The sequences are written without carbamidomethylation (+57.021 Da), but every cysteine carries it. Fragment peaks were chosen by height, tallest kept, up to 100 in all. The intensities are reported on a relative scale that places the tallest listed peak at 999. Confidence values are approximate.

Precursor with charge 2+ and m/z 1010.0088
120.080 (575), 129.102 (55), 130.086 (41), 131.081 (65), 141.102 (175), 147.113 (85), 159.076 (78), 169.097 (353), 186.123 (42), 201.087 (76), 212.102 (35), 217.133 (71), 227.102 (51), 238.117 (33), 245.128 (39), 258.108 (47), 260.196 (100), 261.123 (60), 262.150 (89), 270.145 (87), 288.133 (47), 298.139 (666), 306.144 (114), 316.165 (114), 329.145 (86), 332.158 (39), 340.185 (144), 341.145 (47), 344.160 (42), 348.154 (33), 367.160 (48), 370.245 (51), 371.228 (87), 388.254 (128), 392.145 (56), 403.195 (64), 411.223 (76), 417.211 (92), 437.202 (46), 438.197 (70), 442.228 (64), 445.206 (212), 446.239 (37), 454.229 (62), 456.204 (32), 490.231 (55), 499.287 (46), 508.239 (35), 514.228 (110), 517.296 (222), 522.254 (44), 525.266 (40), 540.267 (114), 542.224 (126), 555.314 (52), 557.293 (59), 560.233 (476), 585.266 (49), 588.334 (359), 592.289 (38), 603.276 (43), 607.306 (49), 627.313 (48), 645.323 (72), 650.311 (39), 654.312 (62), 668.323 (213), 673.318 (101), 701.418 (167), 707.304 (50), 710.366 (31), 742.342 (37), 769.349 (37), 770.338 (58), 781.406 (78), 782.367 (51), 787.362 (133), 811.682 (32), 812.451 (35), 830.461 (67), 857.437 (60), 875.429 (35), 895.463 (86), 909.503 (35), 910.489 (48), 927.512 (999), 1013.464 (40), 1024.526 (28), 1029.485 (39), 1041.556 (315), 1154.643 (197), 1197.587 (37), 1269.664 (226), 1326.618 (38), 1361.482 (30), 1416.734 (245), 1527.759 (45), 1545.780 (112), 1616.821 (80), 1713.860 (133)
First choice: SAFPAEFDLNPELAEQIK
Reliability: high, 99%
Elemental formula: C92H139N21O30
Calculated mass: 2017.9997 Da
Precursor mass error: +1.7 ppm
Share of listed intensity explained: 78%
Bonds covered: 16 of 17
Neutral mass: 2018.003 Da
Residues whose order the peaks leave open: S1-A2
Labelled peaks:
* 147.113 = y1+
* 260.196 = y2+
* 388.254 = y3+
* 517.296 = y4+
* 588.334 = y5+
* 701.418 = y6+
* 830.461 = y7+
* 927.512 = y8+
* 1041.556 = y9+
* 1154.643 = y10+
* 1269.664 = y11+
* 1416.734 = y12+
* 1545.780 = y13+
* 1616.821 = y14+
* 1713.860 = y15+
* 857.437 = y15++
* 159.076 = b2+
* 306.144 = b3+
* 403.195 = b4+
* 603.276 = b6+
* 129.102 = y1-H2O+
* 130.086 = y1-NH3+
* 370.245 = y3-H2O+
* 371.228 = y3-NH3+
* 499.287 = y4-H2O+
* 812.451 = y7-H2O+
* 909.503 = y8-H2O+
* 910.489 = y8-NH3+
* 1024.526 = y9-NH3+
* 1527.759 = y13-H2O+
* 288.133 = b3-H2O+
* 585.266 = b6-H2O+
* 131.081 = a2+
* 141.102 = PA-CO internal
* 169.097 = PA internal
* 201.087 = AE internal
* 212.102 = NP internal
* 217.133 = FP-CO internal
* 227.102 = PE internal
* 245.128 = FP internal
* 258.108 = EQ internal
* 298.139 = PAE internal
* 316.165 = AFP internal
* 329.145 = AEQ internal
* 340.185 = PEL internal
* 341.145 = NPE internal
* 348.154 = AEF internal
* 392.145 = EFD internal
* 411.223 = PELA internal
* 442.228 = LAEQ internal
* 445.206 = FPAE internal
* 454.229 = LNPE internal
* 490.231 = FDLN internal
* 540.267 = PELAE internal
* 560.233 = PAEFD internal
* 668.323 = PELAEQ internal
* 673.318 = PAEFDL internal
* 120.080 = F immonium

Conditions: The analysed material came from Homo sapiens. Recorded for this sample: clinical group: histologically normal; time: adult; material: CD4+ T cells; extract: basic reversed-phase peptide fractionation; method: basic reversed-phase fractionation, LTQ Orbitrap Elite; fraction: 08. Precursors were fragmented using HCD.